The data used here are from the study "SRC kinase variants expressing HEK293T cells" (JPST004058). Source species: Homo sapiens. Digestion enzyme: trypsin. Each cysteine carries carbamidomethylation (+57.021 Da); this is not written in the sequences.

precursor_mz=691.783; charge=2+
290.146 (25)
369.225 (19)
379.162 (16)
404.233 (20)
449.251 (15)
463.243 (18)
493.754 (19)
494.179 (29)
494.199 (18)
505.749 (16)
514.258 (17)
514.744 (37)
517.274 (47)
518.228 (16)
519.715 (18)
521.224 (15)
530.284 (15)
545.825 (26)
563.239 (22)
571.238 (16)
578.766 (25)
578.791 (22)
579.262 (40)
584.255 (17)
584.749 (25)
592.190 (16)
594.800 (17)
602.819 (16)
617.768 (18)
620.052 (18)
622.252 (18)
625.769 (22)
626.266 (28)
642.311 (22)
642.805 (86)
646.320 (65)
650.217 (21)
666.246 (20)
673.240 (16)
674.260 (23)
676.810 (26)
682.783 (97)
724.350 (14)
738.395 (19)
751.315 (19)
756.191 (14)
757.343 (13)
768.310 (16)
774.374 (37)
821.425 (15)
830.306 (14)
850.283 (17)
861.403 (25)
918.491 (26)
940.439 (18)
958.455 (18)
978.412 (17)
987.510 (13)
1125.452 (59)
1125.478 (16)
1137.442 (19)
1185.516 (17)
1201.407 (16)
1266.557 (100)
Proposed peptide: QES(+79.97)PSQENIDR
ID confidence: 0.98
Elemental formula: C51H84N17O26P
Theoretical neutral mass: 1381.5511 Da
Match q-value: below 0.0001
Order not fixed by the main ion series: Q1-E2, N8-I9, D10-R11
Peak labels:
290.146 (25) = y2
369.225 (19) = ?
379.162 (16) = ?
404.233 (20) = ?
449.251 (15) = ?
463.243 (18) = ?
493.754 (19) = ?
494.179 (29) = ?
494.199 (18) = ?
505.749 (16) = ?
514.258 (17) = ?
514.744 (37) = ?
517.274 (47) = y4
518.228 (16) = ?
519.715 (18) = ?
521.224 (15) = ?
530.284 (15) = ?
545.825 (26) = ?
563.239 (22) = y9(2+)
571.238 (16) = ?
578.766 (25) = y10-H3PO4(2+)
578.791 (22) = ?
579.262 (40) = ?
584.255 (17) = ?
584.749 (25) = ?
592.190 (16) = ?
594.800 (17) = ?
602.819 (16) = ?
617.768 (18) = ?
620.052 (18) = ?
622.252 (18) = ?
625.769 (22) = ?
626.266 (28) = ?
642.311 (22) = ?
642.805 (86) = parent-H3PO4(2+)
646.320 (65) = y5
650.217 (21) = ?
666.246 (20) = ?
673.240 (16) = ?
674.260 (23) = ?
676.810 (26) = ?
682.783 (97) = parent-H2O(2+)
724.350 (14) = ?
738.395 (19) = ?
751.315 (19) = ?
756.191 (14) = ?
757.343 (13) = y6-NH3
768.310 (16) = b7-H3PO4
774.374 (37) = y6
821.425 (15) = ?
830.306 (14) = ?
850.283 (17) = ?
861.403 (25) = y7
918.491 (26) = ?
940.439 (18) = y8-H2O
958.455 (18) = y8
978.412 (17) = ?
987.510 (13) = ?
1125.452 (59) = y9
1125.478 (16) = ?
1137.442 (19) = ?
1185.516 (17) = ?
1201.407 (16) = ?
1266.557 (100) = ?